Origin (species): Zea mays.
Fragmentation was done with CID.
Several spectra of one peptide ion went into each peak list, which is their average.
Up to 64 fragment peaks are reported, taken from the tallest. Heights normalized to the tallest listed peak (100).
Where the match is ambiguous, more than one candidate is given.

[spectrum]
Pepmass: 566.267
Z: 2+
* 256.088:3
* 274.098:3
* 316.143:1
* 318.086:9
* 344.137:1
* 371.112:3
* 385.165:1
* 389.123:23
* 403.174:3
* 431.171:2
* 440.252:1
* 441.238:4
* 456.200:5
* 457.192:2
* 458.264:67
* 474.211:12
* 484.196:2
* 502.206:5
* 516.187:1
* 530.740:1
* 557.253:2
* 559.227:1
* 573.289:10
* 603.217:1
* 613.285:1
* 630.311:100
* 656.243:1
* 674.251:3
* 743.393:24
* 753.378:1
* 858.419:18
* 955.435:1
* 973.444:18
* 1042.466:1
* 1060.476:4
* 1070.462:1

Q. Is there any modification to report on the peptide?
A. No, none.

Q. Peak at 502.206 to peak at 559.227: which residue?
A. The observed gap, 57.021, agrees with the residue mass of glycine (G), 57.021.

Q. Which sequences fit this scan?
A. ASDDIGDPSVR
Confidence: very high, 99%

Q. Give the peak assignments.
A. 256.088 b3-18; 274.098 b3; 318.086 int(SDD); 344.137 int(DDI); 371.112 b4-18; 389.123 b4; 431.171 int(SDDI); 440.252 y4-18; 441.238 y4-17; 458.264 y4; 474.211 a5; 484.196 b5-18; 502.206 b5; 530.740 y10^2+; 557.253 prec-18^2+; 559.227 b6; 573.289 y5; 613.285 y6-17; 630.311 y6; 656.243 b7-18; 674.251 b7; 743.393 y7; 858.419 y8; 955.435 y9-18; 973.444 y9; 1042.466 y10-18; 1060.476 y10

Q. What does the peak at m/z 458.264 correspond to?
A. m/z 458.264 represents y4, namely the last 4 residues (PSVR), charge 1+.

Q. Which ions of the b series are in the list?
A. b3, b4, b5, b6 and b7.